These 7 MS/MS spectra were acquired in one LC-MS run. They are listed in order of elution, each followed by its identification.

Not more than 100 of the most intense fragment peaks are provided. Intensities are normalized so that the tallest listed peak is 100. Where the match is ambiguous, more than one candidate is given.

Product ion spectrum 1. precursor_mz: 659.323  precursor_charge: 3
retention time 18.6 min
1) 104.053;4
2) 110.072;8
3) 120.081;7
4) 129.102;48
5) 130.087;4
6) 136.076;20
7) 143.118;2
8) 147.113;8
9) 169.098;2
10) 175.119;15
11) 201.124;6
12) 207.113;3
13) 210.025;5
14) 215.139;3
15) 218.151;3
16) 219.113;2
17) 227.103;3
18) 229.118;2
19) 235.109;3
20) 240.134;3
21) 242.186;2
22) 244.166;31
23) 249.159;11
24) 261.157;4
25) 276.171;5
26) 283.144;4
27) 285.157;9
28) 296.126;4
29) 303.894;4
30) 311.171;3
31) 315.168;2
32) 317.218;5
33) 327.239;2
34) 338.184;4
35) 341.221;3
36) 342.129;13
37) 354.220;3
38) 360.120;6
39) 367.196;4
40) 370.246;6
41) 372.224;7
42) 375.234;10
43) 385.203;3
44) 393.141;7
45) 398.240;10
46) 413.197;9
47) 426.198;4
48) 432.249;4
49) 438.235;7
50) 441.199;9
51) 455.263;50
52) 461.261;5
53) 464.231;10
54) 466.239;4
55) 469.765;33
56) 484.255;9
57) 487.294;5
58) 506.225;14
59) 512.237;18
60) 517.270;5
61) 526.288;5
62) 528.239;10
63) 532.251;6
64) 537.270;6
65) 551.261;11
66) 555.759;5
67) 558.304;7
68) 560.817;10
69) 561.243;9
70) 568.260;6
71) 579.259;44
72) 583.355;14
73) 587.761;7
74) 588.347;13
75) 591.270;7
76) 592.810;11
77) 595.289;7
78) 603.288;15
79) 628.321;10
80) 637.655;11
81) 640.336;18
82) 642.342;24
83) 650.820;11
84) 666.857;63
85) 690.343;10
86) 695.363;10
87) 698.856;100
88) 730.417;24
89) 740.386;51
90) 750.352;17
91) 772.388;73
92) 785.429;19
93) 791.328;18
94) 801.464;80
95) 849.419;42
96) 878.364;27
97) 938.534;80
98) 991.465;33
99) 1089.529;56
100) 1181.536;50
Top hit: DGMKFPDM(+15.99)VHAFKPNPK via the M+1 peak, very high, 99%
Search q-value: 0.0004
Explained peaks: 104.053 (Imm-M), 110.072 (Imm-H), 120.081 (Imm-F), 129.102 (y1-H2O), 130.087 (y1-NH3), 147.113 (y1), 219.113 (AF internal), 244.166 (y2), 276.171 (KF internal), 360.120 (PDM(+15.99) internal), 438.235 (y4-NH3), 455.263 (y4), 464.231 (GMKF internal), 469.765 (y8^2+), 551.261 (a5), 560.817 (y10-CH4SO^2+), 561.243 (b5-H2O), 579.259 (b5), 583.355 (y5), 587.761 (b10^2+), 592.810 (y10^2+), 637.655 (precursor-CH4SO^3+), 666.857 (y12-CH4SO^2+), 690.343 (y12-NH3^2+), 698.856 (y12^2+), 730.417 (y6), 740.386 (y13-CH4SO^2+), 772.388 (y13^2+), 791.328 (b7), 801.464 (y7), 938.534 (y8), 1181.536 (b11-CH4SO)

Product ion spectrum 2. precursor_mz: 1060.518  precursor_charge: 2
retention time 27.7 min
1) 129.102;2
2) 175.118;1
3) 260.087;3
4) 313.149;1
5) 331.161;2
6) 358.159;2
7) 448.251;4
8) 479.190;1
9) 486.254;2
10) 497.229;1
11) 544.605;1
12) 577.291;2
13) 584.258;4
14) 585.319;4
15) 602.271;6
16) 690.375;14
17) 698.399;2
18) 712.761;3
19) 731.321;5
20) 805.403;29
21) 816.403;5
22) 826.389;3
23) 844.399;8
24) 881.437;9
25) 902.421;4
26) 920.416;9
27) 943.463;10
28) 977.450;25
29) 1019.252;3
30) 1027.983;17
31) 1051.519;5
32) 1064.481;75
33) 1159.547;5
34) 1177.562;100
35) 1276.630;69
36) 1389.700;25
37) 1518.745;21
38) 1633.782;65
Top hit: SDGVKDELVLSGN(+0.98)DIESVSR, very high, 98%
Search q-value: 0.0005
Explained peaks: 175.118 (y1), 260.087 (b3), 358.159 (DEL internal), 448.251 (y4), 486.254 (KDEL internal), 577.291 (y5), 584.258 (b6-H2O), 602.271 (b6), 690.375 (y6), 731.321 (b7), 805.403 (y7), 816.403 (a8), 826.389 (b8-H2O), 844.399 (b8), 881.437 (y16^2+), 902.421 (y8-H2O), 920.416 (y8), 943.463 (b9), 977.450 (y9), 1051.519 (precursor-H2O^2+), 1064.481 (y10), 1159.547 (y11-H2O), 1177.562 (y11), 1276.630 (y12), 1389.700 (y13), 1518.745 (y14), 1633.782 (y15)

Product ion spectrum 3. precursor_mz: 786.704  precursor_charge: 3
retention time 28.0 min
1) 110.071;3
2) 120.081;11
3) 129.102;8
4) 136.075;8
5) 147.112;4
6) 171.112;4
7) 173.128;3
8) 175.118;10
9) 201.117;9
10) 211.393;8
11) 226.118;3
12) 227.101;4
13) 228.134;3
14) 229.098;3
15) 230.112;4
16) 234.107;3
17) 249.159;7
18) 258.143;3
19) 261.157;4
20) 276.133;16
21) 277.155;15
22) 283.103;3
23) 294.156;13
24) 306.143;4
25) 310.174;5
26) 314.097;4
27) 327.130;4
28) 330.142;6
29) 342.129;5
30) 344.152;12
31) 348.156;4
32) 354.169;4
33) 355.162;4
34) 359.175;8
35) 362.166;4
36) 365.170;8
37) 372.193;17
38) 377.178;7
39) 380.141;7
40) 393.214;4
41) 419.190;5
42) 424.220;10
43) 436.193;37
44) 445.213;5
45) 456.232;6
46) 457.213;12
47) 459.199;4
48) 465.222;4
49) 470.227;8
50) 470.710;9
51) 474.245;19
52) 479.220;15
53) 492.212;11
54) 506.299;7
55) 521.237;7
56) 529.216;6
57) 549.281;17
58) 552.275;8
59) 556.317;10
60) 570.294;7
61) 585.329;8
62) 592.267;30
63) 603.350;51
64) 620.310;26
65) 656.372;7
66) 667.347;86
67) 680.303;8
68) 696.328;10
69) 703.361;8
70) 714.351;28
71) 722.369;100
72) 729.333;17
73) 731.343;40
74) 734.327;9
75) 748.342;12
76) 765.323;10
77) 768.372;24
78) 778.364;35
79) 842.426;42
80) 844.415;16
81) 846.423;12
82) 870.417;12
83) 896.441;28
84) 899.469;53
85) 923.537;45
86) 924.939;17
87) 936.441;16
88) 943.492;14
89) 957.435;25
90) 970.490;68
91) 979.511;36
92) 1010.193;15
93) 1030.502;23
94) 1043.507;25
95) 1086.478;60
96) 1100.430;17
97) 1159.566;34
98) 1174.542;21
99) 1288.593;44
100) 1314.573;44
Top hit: KYGHNEIDEPMFTQPLM(+15.99)YK via the M+1 peak, very high, 99%
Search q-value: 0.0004
Explained peaks: 110.071 (Imm-H), 120.081 (Imm-F), 129.102 (y1-H2O), 136.075 (Imm-Y), 147.112 (y1), 310.174 (y2), 342.129 (DEP internal), 365.170 (b6^2+), 377.178 (FTQ internal), 393.214 (y3-CH4SO), 457.213 (y3), 470.227 (b8-H2O^2+), 470.710 (b8-NH3^2+), 479.220 (b8^2+), 521.237 (PLM(+15.99)Y internal), 570.294 (y4), 592.267 (b10^2+), 603.350 (y5-CH4SO), 667.347 (y5), 729.333 (b6), 778.364 (y6-NH3), 842.426 (b7), 870.417 (y14-H2O^2+), 896.441 (y7), 936.441 (y15^2+), 957.435 (b8), 1043.507 (y8), 1086.478 (b9), 1174.542 (y9), 1314.573 (b11)

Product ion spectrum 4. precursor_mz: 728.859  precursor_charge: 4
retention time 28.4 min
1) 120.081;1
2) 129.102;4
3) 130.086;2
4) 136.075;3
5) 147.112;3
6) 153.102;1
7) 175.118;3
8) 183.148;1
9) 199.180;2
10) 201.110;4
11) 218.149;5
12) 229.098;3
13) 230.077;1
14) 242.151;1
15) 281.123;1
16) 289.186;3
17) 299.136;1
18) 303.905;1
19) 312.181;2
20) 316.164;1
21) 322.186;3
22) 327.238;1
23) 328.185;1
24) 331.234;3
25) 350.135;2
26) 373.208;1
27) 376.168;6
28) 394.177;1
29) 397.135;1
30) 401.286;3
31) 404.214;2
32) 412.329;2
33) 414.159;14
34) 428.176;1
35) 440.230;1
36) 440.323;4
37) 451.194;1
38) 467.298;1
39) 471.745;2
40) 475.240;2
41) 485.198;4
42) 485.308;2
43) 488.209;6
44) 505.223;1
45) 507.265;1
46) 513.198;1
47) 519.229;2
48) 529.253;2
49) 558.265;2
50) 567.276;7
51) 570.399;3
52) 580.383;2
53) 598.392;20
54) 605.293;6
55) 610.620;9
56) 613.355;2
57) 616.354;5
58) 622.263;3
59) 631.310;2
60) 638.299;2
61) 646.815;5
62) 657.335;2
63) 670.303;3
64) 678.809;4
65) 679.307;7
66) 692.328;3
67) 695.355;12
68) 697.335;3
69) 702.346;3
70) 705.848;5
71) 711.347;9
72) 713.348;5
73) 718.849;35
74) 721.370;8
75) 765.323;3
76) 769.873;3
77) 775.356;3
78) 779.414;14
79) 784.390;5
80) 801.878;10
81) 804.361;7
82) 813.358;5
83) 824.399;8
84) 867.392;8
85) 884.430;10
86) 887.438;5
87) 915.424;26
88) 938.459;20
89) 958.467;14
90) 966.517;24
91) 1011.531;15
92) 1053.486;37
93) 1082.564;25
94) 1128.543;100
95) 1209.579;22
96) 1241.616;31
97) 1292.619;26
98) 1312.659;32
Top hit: KVVISAPSNDAPMFVM(+15.99)GVN(+0.98)NEKYDAAK, high, 90%; else KVVISAPSNDAPMFVM(+15.99)GVNN(+0.98)EKYDAAK, very low, 5%
The site of the modification is ambiguous.
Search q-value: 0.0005
Explained peaks (top candidate): 120.081 (Imm-F), 129.102 (y1-H2O), 130.086 (y1-NH3), 136.075 (Imm-Y), 147.112 (y1), 218.149 (y2), 281.123 (PSN-H2O internal), 289.186 (y3), 299.136 (PSN internal), 327.238 (b3), 350.135 (YDA internal), 376.168 (PMF internal), 394.177 (FVM(+15.99) internal), 404.214 (y4), 412.329 (a4), 414.159 (PSND internal), 440.323 (b4), 475.240 (PMFV internal), 485.198 (PSNDA internal), 567.276 (y5), 570.399 (a6), 580.383 (b6-H2O), 598.392 (b6), 605.293 (y11^2+), 670.303 (y12-NH3^2+), 678.809 (y12^2+), 769.873 (y14-CH4SO^2+), 801.878 (y14^2+), 824.399 (y7), 867.392 (y15^2+), 938.459 (y8), 1011.531 (b10), 1053.486 (y9), 1082.564 (b11), 1209.579 (y11)

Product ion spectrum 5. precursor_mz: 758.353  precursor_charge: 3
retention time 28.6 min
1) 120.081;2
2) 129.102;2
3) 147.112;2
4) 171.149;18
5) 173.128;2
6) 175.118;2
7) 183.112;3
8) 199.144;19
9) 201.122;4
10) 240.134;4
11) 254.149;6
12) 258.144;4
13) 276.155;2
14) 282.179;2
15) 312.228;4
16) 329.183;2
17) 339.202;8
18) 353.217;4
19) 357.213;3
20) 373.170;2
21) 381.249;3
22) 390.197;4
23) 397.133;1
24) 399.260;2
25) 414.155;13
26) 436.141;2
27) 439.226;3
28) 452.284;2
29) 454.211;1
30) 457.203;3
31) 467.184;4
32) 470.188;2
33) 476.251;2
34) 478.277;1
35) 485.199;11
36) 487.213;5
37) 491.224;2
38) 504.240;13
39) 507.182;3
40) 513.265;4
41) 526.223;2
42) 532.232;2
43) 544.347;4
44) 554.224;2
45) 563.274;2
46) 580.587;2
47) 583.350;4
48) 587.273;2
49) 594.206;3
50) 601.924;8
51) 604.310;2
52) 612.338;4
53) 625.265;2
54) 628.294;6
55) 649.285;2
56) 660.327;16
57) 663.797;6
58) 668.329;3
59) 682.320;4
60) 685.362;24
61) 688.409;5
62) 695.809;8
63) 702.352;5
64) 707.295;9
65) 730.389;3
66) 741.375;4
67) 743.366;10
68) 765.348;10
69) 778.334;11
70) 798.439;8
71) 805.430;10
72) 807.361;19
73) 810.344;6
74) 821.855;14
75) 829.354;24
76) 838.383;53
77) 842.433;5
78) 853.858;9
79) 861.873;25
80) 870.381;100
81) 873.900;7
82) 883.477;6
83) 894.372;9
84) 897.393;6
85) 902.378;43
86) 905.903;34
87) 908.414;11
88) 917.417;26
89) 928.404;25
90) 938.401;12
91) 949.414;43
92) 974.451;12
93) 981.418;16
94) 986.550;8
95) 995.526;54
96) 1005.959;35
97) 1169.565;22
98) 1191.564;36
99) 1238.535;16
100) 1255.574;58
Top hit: VVISAPSNDAPMFVM(+15.99)GVNNEK plus a potassium ion in place of a proton (+37.956 Da), site not determined, high, 85%
Explained peaks: 120.081 (Imm-F), 129.102 (y1-H2O), 147.112 (y1), 171.149 (a2), 199.144 (b2), 258.144 (y2-H2O), 276.155 (y2), 312.228 (b3), 373.170 (y3-NH3), 381.249 (b4-H2O), 390.197 (y3), 399.260 (b4), 452.284 (b5-H2O), 487.213 (y4-NH3), 504.240 (y4), 660.327 (y6), 743.366 (y7-CH4SO), 778.334 (y14-CH4SO^2+), 807.361 (y7), 810.344 (y14^2+), 821.855 (y15-CH4SO^2+), 842.433 (y8-CH4SO), 853.858 (y15^2+), 870.381 (y16-CH4SO^2+), 902.378 (y16^2+), 949.414 (y18-CH4SO^2+), 974.451 (b10-H2O), 981.418 (y18^2+)

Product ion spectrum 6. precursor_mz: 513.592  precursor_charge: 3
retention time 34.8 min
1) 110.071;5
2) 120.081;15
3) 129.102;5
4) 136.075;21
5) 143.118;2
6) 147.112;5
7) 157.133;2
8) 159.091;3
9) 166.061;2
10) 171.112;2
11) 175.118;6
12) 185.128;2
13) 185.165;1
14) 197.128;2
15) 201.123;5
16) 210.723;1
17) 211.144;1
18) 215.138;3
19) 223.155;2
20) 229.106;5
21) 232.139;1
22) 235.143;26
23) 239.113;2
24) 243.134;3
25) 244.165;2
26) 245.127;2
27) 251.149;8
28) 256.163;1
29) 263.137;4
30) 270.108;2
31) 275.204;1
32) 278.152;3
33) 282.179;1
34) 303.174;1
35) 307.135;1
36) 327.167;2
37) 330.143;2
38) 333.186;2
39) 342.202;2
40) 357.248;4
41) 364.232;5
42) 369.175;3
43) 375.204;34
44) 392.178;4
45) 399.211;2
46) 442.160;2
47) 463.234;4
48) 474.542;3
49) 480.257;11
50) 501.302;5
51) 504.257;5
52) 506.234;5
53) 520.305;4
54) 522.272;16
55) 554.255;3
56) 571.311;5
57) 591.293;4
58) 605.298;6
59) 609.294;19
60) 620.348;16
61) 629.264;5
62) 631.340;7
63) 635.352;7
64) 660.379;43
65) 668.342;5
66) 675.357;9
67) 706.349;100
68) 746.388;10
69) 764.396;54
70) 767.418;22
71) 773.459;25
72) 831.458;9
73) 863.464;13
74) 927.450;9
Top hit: LLETNNFPEFTGR via the M+1 peak, high, 90%; else LLETNN(+0.98)FPEFTGR, very low, 5%
The 1 Da shift has two readings: isotope or deamidation.
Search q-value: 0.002
Explained peaks (top candidate): 120.081 (Imm-F), 175.118 (y1), 232.139 (y2), 333.186 (y3), 463.234 (y4-NH3), 480.257 (y4), 571.311 (b5), 591.293 (y5-H2O), 609.294 (y5), 706.349 (y6)

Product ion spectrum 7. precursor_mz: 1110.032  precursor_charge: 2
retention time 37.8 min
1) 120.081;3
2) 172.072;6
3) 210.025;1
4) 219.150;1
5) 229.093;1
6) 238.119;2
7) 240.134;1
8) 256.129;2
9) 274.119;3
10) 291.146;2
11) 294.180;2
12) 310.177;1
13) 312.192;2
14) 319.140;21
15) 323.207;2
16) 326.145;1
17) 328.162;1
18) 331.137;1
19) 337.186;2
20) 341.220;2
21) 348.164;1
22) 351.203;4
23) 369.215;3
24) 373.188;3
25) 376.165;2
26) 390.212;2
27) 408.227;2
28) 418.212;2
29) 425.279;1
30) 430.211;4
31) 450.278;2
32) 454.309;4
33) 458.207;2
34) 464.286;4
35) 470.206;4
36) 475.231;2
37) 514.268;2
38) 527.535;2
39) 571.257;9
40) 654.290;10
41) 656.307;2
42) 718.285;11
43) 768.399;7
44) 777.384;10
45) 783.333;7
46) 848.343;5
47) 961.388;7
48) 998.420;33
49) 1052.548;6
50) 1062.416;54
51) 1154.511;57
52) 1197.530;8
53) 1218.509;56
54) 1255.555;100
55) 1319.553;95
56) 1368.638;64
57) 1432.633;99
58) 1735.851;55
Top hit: GNFVGPTIITGVTNEM(+15.99)TC(+57.02)YK via the M+1 peak, very high, 99%
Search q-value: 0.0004
Explained peaks: 120.081 (Imm-F), 172.072 (b2), 238.119 (GPT-H2O internal), 256.129 (GPT internal), 291.146 (a3), 294.180 (PTI-H2O internal), 310.177 (y2), 312.192 (PTI internal), 319.140 (b3), 369.215 (GPTI internal), 390.212 (a4), 418.212 (b4), 425.279 (PTII internal), 458.207 (b5-NH3), 470.206 (y3), 475.231 (b5), 571.257 (y4), 654.290 (y5-CH4SO), 656.307 (b7-NH3), 718.285 (y5), 768.399 (b8-H2O), 783.333 (y6-CH4SO), 961.388 (y7), 998.420 (y8-CH4SO), 1062.416 (y8), 1154.511 (y10-CH4SO), 1218.509 (y10), 1255.555 (y11-CH4SO), 1319.553 (y11), 1368.638 (y12-CH4SO), 1432.633 (y12)

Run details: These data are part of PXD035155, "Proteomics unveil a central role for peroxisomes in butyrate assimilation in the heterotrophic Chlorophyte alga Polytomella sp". Species sampled: Polytomella sp. SAG 198.80. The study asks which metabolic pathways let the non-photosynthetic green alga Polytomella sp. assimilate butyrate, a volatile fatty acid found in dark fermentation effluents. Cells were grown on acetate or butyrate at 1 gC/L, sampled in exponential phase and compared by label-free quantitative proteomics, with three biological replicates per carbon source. The protein sample was treated with trypsin for digestion. Recorded on Q Exactive HF.